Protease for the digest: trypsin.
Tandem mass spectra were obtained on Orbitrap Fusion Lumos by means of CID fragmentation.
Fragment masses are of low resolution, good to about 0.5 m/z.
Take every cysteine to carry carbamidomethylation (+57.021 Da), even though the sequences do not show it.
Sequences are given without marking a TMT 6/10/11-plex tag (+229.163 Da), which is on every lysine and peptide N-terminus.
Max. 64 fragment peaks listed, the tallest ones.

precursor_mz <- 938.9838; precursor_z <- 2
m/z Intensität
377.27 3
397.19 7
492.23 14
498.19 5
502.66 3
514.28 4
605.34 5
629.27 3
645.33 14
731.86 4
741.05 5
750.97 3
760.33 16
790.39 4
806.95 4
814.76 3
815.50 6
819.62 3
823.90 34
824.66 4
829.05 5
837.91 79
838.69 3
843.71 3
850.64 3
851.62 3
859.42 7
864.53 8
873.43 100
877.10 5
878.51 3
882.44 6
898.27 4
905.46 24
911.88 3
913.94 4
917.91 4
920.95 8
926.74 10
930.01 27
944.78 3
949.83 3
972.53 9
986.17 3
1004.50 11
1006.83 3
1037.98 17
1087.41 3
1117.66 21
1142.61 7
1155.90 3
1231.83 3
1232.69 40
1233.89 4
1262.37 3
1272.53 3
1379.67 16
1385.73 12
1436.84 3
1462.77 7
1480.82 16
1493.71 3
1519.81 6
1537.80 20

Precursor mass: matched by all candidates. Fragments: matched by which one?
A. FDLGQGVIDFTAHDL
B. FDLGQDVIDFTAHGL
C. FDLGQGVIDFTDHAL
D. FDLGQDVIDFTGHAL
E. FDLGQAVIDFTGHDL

Candidate D: FDLGQDVIDFTGHAL.

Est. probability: 0.99
Assigned peaks:
377.27	b1
397.19	y4
492.23	b2
498.19	y5
605.34	b3
645.33	y6
750.97	y14(2+)
760.33	y7
790.39	b5
837.91	b13(2+)
864.53	b14-H2O(2+)
873.43	y8
905.46	b6
930.01	precursor-H2O(2+)
972.53	y9
1004.50	b7
1117.66	b8
1232.69	b9
1233.89	b9 isotope
1272.53	y12
1379.67	b10
1385.73	y13
1462.77	b11-H2O
1480.82	b11
1519.81	b12-H2O
1537.80	b12